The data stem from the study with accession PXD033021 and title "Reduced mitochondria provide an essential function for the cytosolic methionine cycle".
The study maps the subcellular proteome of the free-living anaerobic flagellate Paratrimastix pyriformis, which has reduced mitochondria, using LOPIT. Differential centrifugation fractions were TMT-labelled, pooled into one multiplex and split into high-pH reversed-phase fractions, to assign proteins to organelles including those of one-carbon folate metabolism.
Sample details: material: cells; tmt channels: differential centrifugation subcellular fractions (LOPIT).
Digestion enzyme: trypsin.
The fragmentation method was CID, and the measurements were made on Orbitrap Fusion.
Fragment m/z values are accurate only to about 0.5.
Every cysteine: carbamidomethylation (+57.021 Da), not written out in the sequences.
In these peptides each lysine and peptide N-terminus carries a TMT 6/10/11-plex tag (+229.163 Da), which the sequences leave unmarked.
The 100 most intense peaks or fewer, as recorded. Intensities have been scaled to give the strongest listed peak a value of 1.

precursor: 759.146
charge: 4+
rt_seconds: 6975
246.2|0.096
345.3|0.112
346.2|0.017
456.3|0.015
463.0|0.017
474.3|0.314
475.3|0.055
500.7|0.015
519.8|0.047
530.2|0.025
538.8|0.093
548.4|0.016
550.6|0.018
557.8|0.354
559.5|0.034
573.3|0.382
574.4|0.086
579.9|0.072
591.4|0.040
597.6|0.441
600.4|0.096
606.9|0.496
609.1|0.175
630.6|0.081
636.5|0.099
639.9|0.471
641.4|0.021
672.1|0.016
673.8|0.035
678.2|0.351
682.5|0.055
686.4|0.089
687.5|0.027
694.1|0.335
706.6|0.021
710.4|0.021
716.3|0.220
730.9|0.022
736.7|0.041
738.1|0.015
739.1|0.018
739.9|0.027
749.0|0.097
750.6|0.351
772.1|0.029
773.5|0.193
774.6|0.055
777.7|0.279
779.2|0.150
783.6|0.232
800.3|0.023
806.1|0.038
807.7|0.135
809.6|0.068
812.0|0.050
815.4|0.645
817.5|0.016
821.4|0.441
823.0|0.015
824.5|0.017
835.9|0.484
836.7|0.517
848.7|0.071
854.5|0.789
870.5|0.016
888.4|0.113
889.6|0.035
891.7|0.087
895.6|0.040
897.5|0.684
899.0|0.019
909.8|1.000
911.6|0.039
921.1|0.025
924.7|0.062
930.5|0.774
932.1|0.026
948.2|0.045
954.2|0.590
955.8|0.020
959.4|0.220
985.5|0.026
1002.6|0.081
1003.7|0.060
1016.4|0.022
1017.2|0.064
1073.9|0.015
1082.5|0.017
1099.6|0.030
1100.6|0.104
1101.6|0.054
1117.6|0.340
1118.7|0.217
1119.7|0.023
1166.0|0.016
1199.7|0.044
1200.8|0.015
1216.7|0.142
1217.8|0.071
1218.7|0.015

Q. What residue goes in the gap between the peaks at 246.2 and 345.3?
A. Gap: 99.1 | Match: valine (V) | Residue mass: 99.1

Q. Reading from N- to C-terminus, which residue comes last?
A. That is arginine (R).

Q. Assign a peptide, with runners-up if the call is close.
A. ELGHAHANVLDIGGGFVDNDSIVEVAR
Match confidence: near certain, 99%

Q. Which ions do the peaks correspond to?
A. {"246.2": "y2", "345.3": "y3", "474.3": "y4", "475.3": "y4 isotope", "538.8": "b14(3+)", "557.8": "b15(3+)", "559.5": "y10(2+)", "573.3": "y5", "574.4": "y5 isotope", "579.9": "b9(2+)", "606.9": "b16(3+)", "609.1": "y11(2+)", "636.5": "b10(2+)", "639.9": "b17(3+)", "678.2": "b18(3+)", "682.5": "y12(2+)", "686.4": "y6", "687.5": "y6 isotope", "694.1": "b11(2+)", "716.3": "b19(3+)", "750.6": "b12(2+)", "773.5": "y7", "774.6": "y7 isotope", "779.2": "b13(2+)", "783.6": "b21(3+)", "807.7": "b14(2+)", "821.4": "b22(3+)", "835.9": "b15(2+) or y24(3+)", "854.5": "b23(3+)", "888.4": "y8", "897.5": "b24(3+)", "909.8": "b16(2+)", "930.5": "b25(3+)", "954.2": "b26(3+)", "959.4": "b17(2+)", "985.5": "y9-NH3", "1002.6": "y9", "1003.7": "y9 isotope", "1099.6": "y10-H2O", "1100.6": "y10-NH3", "1101.6": "y10-NH3 isotope", "1117.6": "y10", "1118.7": "y10 isotope", "1216.7": "y11", "1217.8": "y11 isotope"}

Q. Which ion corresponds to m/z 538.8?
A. Peak m/z 538.8 -> b14(3+): the first 14 residues (ELGHAHANVLDIGG), charge 3+.